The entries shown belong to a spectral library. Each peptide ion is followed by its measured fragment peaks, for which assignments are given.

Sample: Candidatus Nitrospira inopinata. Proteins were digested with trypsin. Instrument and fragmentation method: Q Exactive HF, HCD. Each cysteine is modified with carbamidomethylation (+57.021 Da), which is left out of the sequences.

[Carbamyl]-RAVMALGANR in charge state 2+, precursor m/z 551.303
84.045 583
84.082 1317
86.097 2710 [Imm-L/I]
110.072 925
112.088 1182 [Imm-R-NH3]
115.087 924
116.071 590
120.081 616
127.087 2179
129.103 1275
157.134 762
158.093 775 [y1-NH3]
175.119 3635 [y1]
178.054 924
183.088 739
200.115 1189 [b1]
211.119 752
247.112 2973
254.126 933 [b2-NH3]
272.136 720 [y2-NH3]
303.178 3751
353.194 629 [b3-NH3]
417.221 908 [y4]
480.275 1003
521.287 1900
529.799 9999
536.583 594
536.917 649
542.789 9531 [parent-NH3²⁺]
545.578 573
572.298 670 [b5]
601.344 1367 [y6]
653.286 799
666.275 947
674.788 851
732.383 1688 [y7]
789.423 545
831.454 742 [y8]
902.490 1323 [y9]
917.471 631
Probability: 90%